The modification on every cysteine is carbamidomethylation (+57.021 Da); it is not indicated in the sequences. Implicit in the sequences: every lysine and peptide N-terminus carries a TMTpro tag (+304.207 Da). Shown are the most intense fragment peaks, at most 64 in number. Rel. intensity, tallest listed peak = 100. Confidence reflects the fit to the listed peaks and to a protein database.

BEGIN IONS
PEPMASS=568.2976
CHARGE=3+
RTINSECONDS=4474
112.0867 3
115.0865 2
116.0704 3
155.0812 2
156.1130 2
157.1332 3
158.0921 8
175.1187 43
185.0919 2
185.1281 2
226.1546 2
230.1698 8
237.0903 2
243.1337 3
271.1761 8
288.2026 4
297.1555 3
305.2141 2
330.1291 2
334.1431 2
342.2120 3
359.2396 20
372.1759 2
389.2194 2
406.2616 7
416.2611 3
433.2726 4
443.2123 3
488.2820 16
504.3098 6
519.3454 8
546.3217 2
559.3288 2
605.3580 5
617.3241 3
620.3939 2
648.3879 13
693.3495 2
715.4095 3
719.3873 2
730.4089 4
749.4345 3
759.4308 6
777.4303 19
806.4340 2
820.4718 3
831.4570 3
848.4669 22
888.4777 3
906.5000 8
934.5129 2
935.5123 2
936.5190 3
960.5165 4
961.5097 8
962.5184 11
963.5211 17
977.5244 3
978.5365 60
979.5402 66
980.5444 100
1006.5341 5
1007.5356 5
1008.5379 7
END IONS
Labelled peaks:
y2	237.0903
tag ion	305.2141
y3	334.1431
b1	433.2726
b2	504.3098
b3	605.3580
b5	759.4308
Rank 1: QATPGVPAQQSPSM [90%]
Modified residues: only the fixed ones | Molecular formula: C66[13C]7H120N18[15N]2O24S | Protein match: Lysine-specific histone demethylase 1A (KDM1A, O60341) | Organism: Homo sapiens

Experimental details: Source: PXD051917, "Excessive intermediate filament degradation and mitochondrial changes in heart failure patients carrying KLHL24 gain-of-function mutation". Taxon: Homo sapiens. The enzyme used for digestion was trypsin. Fragmentation was carried out by HCD, with Orbitrap Exploris 480 as the instrument.